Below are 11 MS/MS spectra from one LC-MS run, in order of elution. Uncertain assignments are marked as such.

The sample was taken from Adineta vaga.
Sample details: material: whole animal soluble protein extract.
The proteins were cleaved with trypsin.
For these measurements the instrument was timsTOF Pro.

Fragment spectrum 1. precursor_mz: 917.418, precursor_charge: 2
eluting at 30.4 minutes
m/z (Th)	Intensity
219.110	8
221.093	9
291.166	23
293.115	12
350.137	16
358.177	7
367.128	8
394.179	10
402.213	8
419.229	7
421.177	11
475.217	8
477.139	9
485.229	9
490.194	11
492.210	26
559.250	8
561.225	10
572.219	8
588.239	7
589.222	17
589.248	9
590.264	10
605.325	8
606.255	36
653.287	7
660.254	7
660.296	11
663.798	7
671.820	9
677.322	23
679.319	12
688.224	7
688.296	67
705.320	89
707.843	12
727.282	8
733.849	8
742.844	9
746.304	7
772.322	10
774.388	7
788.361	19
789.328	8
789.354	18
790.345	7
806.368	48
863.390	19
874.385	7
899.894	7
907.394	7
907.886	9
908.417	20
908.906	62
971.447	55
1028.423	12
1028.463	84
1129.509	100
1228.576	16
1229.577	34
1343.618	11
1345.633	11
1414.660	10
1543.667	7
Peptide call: GYEAANVTGPN[-17.0265]GDSVQGSK [0.70]
Marked peaks:
1129.509,y12
705.320,b7
1028.463,y11
688.296,b7-NH3
908.906,precursor-NH3++
971.447,y10
806.368,b8
606.255,b6
492.210,b5
291.166,y3
677.322,a7
908.417,precursor-H2O++
788.361,b8-H2O
863.390,b9
789.354,b8-NH3
589.222,b6-NH3
350.137,b3
1228.576,y13
293.115,int. YE
421.177,b4
221.093,b2
671.820,y14++
742.844,y16++
605.325,y6
367.128,int. PN[-17.0265]GD
733.849,y16-H2O++
419.229,y4
1543.667,b16
588.239,b6-H2O
874.385,y9

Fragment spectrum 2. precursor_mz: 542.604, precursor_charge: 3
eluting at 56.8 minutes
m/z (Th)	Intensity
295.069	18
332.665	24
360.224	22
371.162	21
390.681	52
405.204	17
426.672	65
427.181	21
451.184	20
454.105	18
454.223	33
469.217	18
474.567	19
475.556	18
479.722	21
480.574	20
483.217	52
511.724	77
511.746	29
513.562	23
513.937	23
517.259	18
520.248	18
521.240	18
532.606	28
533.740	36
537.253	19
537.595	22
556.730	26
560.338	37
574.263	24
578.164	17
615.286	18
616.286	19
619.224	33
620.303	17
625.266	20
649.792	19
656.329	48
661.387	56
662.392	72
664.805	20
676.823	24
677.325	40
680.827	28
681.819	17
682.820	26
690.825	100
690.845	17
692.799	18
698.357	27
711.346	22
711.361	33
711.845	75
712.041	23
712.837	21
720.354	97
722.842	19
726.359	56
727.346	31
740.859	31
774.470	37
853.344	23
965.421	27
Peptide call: SVQLVGDDLTVTNVK + a calcium ion in place of two protons (+37.947 Da) (site open) [0.40]
Marked peaks:
720.354,y13++
711.845,y13-NH3++
661.387,y6
656.329,y12++
774.470,y7
560.338,y5
965.421,b9
360.224,y3
711.346,y13-H2O++
480.574,y13+++

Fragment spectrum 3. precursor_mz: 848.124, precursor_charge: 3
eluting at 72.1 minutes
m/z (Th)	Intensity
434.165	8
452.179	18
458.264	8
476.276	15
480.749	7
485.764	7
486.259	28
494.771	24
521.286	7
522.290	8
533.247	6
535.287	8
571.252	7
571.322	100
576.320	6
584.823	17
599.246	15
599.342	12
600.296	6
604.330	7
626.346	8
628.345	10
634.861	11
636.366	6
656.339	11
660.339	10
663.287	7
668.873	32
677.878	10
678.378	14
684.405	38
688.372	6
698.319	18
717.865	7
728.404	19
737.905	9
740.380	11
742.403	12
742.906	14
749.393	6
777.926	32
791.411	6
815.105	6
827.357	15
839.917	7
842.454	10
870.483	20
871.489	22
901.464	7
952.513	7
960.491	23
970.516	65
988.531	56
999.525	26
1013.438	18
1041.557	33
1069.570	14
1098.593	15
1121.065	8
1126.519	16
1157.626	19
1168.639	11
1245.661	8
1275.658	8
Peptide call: no peptide assigned

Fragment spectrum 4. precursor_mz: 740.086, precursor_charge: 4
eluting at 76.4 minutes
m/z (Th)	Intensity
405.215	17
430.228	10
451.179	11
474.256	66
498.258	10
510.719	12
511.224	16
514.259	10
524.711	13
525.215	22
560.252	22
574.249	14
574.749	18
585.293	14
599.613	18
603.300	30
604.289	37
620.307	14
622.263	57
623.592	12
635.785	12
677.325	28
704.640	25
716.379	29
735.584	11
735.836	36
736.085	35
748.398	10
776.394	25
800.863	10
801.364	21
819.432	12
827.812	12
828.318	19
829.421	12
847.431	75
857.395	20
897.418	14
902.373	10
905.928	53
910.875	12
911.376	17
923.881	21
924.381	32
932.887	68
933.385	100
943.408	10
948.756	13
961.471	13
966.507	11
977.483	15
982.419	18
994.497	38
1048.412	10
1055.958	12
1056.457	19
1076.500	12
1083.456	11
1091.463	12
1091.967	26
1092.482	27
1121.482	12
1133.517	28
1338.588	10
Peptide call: IGYASQGVAFVPISGWHGDNM[+15.9949]IEPTEK with a calcium ion in place of two protons (+37.947 Da); the site is not settled [0.25] / IGYASQGVAFVPISGWH[+15.9949]GDNMIEPTEK plus a calcium ion in place of two protons (+37.947 Da), site not determined [0.05] / IGYASQGVAFVPISGW[+15.9949]HGDNMIEPTEK, carrying a calcium ion in place of two protons (+37.947 Da) at an undetermined site [0.05]
Positional isomers that this scan does not fully resolve.
Marked peaks (top candidate):
933.385,y16++ isotope
847.431,b9
932.887,y16++
474.256,y4
622.263,y16+++
994.497,b10
735.836,precursor-NH3++++
736.085,precursor-NH3++++ isotope
924.381,y16-NH3++
603.300,y5
716.379,y6
677.325,b7
1091.967,y19++ isotope
776.394,b8
923.881,y16-H2O++
828.318,y14++ isotope
1056.457,y18++ isotope
982.419,y17++
405.215,b4
977.483,b10-NH3
585.293,y5-H2O
620.307,b6
948.756,y26+++
829.421,b9-H2O
819.432,a9
1091.463,y19++
827.812,y14++
1055.958,y18++
1121.482,b21++
735.584,precursor-H2O++++
966.507,a10
748.398,a8

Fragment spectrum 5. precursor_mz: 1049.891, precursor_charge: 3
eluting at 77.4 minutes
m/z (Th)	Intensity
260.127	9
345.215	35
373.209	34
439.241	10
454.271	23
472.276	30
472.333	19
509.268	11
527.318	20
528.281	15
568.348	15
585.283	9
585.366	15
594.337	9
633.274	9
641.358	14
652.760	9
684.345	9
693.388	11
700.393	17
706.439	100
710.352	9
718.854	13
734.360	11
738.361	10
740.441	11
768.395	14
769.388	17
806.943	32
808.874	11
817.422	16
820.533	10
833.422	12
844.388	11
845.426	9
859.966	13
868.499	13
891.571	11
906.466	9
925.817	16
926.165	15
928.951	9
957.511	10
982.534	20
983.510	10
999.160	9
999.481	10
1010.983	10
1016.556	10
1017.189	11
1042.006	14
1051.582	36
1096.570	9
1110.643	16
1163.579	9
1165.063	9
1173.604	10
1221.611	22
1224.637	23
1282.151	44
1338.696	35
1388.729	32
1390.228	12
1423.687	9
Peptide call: TTGIVLDSGDGVT[-18.0106]HTVPIYEGYALPHAILR [0.10] / TTGIVLDSGDGVTHT[-18.0106]VPIYEGYALPHAILR [0.10] / TTGIVLDS[-18.0106]GDGVTHTVPIYEGYALPHAILR [0.10] / TTGIVLDSGD[-18.0106]GVTHTVPIYEGYALPHAILR [0.05]
Positional isomers that this scan does not fully resolve.
Marked peaks (top candidate):
706.439,y6
1282.151,y24++
345.215,a4
1338.696,y25++
373.209,b4
806.943,y14++
472.276,b5
454.271,b5-H2O
1224.637,y23++
1221.611,b24++
527.318,y9++
472.333,y4
700.393,b7
1110.643,y10
585.366,b6
768.395,b16++
718.854,b15++
1165.063,b23++
260.127,b3

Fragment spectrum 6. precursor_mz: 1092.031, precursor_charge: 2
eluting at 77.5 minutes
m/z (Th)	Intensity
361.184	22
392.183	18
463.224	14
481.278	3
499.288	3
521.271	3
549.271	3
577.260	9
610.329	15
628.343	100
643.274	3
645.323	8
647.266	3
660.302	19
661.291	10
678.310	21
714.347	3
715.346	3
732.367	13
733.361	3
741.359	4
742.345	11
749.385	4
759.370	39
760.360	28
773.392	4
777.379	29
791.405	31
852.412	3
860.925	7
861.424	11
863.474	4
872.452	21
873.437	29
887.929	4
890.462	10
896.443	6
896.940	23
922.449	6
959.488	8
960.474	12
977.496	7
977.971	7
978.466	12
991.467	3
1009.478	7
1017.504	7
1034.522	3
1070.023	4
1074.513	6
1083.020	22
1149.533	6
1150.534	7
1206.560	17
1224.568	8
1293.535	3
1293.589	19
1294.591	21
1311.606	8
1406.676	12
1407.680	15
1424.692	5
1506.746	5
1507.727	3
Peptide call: DLYANTVLSGGT[-18.0106]SMYPGIADR [0.85] / DLYANTVLSGGTS[-18.0106]MYPGIADR [0.05]
Positional isomers that this scan does not fully resolve.
Modifications: dehydration on T12
Elemental formula: C95H147N25O32S
Matched intensity: 82%
Stretches of unproven order: D1-L2, G11-T12, P16-I18, A19-R21
Marked peaks (top candidate):
628.343,y6
759.370,b7-H2O
791.405,y7
873.437,b8-NH3
777.379,b7
760.360,b7-NH3
1083.020,precursor-H2O++
361.184,y3
1294.591,y13 isotope
872.452,b8-H2O
678.310,b6
660.302,b6-H2O
1293.589,y13
392.183,b3
1206.560,y12
1407.680,y14 isotope
610.329,y6-H2O
463.224,b4
960.474,b9-NH3
1406.676,y14
978.466,y19++ isotope
861.424,y17++ isotope
890.462,b8
577.260,b5
959.488,b9-H2O
860.925,y17++
977.971,y19++
977.496,b9
1009.478,y9
1150.534,y11 isotope
922.449,y8
1074.513,b11-NH3
896.443,y18++
1149.533,y11
773.392,y7-H2O
749.385,a7
887.929,y18-NH3++
991.467,y9-H2O
852.412,y17-NH3++
1034.522,b10
549.271,a5

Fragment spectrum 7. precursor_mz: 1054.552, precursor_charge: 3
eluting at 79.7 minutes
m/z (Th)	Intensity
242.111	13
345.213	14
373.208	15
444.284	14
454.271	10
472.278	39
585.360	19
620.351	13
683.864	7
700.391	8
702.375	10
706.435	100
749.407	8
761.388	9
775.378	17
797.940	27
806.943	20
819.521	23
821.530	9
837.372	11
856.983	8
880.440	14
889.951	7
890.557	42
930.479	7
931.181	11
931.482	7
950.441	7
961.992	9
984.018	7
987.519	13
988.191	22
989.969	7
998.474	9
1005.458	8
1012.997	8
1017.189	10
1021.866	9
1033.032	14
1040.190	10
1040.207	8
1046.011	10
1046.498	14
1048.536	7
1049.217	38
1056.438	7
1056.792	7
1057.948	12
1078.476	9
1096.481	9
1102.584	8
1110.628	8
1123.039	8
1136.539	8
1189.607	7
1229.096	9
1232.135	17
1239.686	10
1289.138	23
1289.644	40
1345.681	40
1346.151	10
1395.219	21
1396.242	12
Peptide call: TTGIVLDS[-18.0106]GDGVTHDVPIYEGYALPHAILR [0.20] / TTGIVLDSGD[-18.0106]GVTHDVPIYEGYALPHAILR [0.15]
Positional isomers that this scan does not fully resolve.
Marked peaks (top candidate):
706.435,y6
890.557,y8
1289.644,y24++ isotope
472.278,b5
797.940,y14-H2O++
819.521,y7
1289.138,y24++
1395.219,y26++
806.943,y14++
585.360,b6
775.378,b16++
373.208,b4
1033.032,y18++
880.440,b18++
444.284,a5
345.213,y6-NH3++
242.111,b3-H2O
620.351,y11++
1046.011,b21-H2O++
454.271,b5-H2O
1239.686,y11
961.992,b19++
998.474,b11
1110.628,y10
700.391,b7
1136.539,b22++
749.407,y13-H2O++
1102.584,y20-NH3++
1048.536,precursor-H2O+++

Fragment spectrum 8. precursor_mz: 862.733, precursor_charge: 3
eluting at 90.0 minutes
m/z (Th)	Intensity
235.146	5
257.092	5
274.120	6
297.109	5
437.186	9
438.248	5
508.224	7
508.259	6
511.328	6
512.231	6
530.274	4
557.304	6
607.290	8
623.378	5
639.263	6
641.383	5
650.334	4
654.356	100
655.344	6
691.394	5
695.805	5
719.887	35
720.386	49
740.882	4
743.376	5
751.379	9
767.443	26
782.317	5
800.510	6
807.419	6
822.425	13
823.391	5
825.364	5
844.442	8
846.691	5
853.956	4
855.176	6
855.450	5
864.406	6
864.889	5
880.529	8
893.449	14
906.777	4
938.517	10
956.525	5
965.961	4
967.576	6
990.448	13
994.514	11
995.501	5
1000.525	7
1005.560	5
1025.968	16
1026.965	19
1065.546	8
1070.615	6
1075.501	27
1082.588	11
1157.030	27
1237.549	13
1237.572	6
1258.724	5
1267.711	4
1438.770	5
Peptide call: LC[+57.0215]YVALDFEQEMATAASTSSLEK, carrying a sodium ion in place of a proton (+21.982 Da) at an undetermined site [0.40]
Marked peaks:
720.386,b6
1075.501,y20++
1157.030,y21++
1025.968,y19++
893.449,y9
822.425,y8
990.448,y18++
994.514,y10
437.186,b3
751.379,y7
1065.546,y11
607.290,b5
274.120,b2

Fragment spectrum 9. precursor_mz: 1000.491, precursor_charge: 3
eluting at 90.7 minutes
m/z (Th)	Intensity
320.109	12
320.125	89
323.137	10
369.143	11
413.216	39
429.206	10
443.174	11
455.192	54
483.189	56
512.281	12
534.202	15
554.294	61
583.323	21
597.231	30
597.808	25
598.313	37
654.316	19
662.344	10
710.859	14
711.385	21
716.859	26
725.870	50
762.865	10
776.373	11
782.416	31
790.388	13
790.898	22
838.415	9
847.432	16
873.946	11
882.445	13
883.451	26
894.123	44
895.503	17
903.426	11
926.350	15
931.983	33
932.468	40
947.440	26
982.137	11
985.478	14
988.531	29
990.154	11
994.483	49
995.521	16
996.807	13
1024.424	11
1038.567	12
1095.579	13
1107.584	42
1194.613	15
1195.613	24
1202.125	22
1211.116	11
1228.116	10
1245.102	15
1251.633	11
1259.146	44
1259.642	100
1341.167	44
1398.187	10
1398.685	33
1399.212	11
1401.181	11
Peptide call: GFDFNT[-18.0106]M[+15.9949]NVLVALEQQSPDIAQAVHEK [0.80]
Marked peaks:
320.125,b3
554.294,y10++
725.870,y13++
994.483,precursor-H2O+++
894.123,y24+++
1107.584,y10
932.468,y25+++
413.216,y3
598.313,y11++ isotope
931.983,y17++
782.416,y7
988.531,y18++
716.859,y13-H2O++
597.808,y11++
583.323,y5
711.385,y6
895.503,y8
1194.613,y11
790.388,y14++
882.445,y16++
512.281,y4
1024.424,b9
873.946,y16-NH3++
1398.187,y25++
838.415,y15-NH3++

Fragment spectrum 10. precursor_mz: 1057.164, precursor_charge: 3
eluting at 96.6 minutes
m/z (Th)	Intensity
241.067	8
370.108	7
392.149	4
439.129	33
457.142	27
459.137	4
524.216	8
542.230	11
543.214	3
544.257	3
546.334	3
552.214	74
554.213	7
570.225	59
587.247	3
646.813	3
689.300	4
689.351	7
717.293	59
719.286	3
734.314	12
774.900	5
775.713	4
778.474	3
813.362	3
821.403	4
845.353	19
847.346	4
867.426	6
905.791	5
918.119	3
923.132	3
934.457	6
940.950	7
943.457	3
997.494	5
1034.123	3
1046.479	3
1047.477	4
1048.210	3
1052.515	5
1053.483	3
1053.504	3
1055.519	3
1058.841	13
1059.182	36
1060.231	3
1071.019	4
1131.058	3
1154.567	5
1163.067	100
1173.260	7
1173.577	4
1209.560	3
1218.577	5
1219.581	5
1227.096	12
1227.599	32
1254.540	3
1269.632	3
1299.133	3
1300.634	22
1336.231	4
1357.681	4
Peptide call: C[+39.9949]PESLFQPSFLGM[+15.9949]EVAGIHETTFNSIMK [0.35]
Marked peaks:
1163.067,y21++
552.214,b5-H2O
717.293,b6
570.225,b5
439.129,b4-H2O
1227.599,y22++ isotope
457.142,b4
1300.634,y23++
845.353,b7
1227.096,y22++
542.230,a5
241.067,b2
940.950,y17++
370.108,b3
689.351,y12++
1052.515,y9-H2O
997.494,y18++
1154.567,y21-NH3++
1218.577,y22-NH3++
1071.019,y19++
689.300,a6

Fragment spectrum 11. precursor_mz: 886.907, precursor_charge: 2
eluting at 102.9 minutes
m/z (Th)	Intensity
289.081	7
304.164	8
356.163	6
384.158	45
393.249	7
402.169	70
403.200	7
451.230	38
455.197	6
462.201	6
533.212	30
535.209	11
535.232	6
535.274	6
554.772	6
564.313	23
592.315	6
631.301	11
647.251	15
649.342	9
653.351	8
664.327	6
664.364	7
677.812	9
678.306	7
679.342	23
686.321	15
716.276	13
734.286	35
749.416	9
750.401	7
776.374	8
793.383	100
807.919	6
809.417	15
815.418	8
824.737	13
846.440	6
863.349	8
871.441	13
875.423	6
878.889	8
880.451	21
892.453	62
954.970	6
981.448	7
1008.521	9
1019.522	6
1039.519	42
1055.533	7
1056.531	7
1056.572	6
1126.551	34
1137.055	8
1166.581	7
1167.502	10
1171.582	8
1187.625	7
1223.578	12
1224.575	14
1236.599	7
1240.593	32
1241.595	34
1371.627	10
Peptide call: AMSIM[+15.9949]N[-17.0265]SFVNDIFER [0.30]
Marked peaks:
793.383,y6
892.453,y7
1039.519,y8
451.230,y3
734.286,b7
1126.551,y9
679.342,y5
564.313,y4
647.251,b6
1224.575,y10 isotope
716.276,b7-H2O
1223.578,y10
304.164,y2
863.349,b8-H2O
403.200,b4
875.423,y7-NH3
554.772,y9-H2O++